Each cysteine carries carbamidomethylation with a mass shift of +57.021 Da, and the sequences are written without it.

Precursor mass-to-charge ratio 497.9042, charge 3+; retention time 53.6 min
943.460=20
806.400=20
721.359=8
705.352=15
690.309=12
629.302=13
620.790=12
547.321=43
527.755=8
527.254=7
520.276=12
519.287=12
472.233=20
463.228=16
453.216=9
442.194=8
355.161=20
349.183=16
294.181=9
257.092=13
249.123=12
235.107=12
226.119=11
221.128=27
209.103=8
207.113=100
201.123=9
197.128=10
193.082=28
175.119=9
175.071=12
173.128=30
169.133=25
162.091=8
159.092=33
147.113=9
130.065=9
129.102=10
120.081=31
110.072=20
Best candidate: SFWQHTGEGISSR, 0.99
Chemical formula: C65H94N20O21
Calculated monoisotopic mass: 1490.6902 Da
Explained intensity: 59%
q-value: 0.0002
Source protein: cystathionine gamma-synthase (A0A0F7SSX0)
Location: 155-167
Organism: Phaffia rhodozyma
Fragment annotation:
| m/z | ion |
|---|---|
| 175.119 | y(1) +R |
| 349.183 | y(3) +SS |
| 519.287 | y(5) +GI |
| 705.352 | y(7) +GE |
| 806.400 | y(8) +T |
| 943.460 | y(9) +H |
| 472.233 | y(9)^2 |
| 629.302 | y(11)^2 +WQ |
| 235.107 | b(2) +SF |
| 463.228 | y(9)-H2O^2 |
| 527.254 | y(10)-H2O^2 |
| 620.790 | y(11)-NH3^2 |
| 207.113 | a(2) |
| 173.128 | internal IS-CO |
| 175.071 | internal SS |
| 201.123 | internal IS |
| 110.072 | immonium H |
| 120.081 | immonium F |
| 159.092 | immonium W |
| 527.755 | y(10)-H2O^2 iso1 |

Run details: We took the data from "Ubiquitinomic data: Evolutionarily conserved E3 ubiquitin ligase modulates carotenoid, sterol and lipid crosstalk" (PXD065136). The origin of the sample is Phaffia rhodozyma. Sample conditions: strain: CBS 6938; genotype: wild type; material: cells; time: 12 h culture; extract: K-ε-GG ubiquitin remnant peptide enrichment. Enzymatic digestion was performed using trypsin. Acquisition details: instrument Q Exactive HF-X, fragmentation HCD.